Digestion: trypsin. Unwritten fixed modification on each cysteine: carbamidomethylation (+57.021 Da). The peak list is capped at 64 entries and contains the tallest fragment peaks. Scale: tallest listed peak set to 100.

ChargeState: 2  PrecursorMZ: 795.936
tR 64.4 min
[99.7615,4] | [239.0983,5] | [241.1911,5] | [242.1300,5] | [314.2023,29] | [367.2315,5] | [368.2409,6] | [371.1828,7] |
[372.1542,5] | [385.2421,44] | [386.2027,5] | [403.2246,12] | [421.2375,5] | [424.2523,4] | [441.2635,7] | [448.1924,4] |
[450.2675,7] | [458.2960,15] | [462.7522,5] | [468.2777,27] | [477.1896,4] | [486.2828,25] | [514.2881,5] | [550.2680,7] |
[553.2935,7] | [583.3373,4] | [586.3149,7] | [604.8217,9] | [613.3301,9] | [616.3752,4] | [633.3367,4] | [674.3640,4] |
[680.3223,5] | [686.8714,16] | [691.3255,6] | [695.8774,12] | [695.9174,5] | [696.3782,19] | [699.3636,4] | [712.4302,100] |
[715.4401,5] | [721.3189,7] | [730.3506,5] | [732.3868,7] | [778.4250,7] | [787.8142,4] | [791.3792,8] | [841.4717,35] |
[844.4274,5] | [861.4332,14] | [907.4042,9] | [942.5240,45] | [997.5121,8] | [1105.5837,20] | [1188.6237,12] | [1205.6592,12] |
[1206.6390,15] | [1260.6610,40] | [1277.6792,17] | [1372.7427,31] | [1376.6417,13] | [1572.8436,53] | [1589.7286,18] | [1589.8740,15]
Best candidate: SILATYTEPLVEVR
Estimated probability: 99%
Lower-ranked matches: none found
PTMs: none
Molecular formula: C72H119N17O23
Monoisotopic mass: 1589.8665 Da
Explained intensity: 65%
Measured neutral mass: 1589.857 Da
Order not fixed by the main ion series: S1-I2, P9-V11, E12-R14
Peak annotations: 314.2023 -> b(3); 367.2315 -> b(4)-H2O; 385.2421 -> b(4); 386.2027 -> y(3)-NH3; 403.2246 -> y(3); 421.2375 -> y(7)(2+); 458.2960 -> a(5); 462.7522 -> y(8)-H2O(2+); 468.2777 -> b(5)-H2O; 486.2828 -> b(5); 553.2935 -> y(9)(2+); 686.8714 -> y(12)-H2O(2+); 695.8774 -> y(12)(2+); 696.3782 -> y(12)(2+) 13C; 712.4302 -> y(6); 732.3868 -> b(7)-H2O; 841.4717 -> y(7); 861.4332 -> b(8)-H2O; 942.5240 -> y(8); 1105.5837 -> y(9); 1188.6237 -> y(10)-H2O; 1206.6390 -> y(10); 1260.6610 -> y(11)-NH3; 1277.6792 -> y(11); 1372.7427 -> y(12)-H2O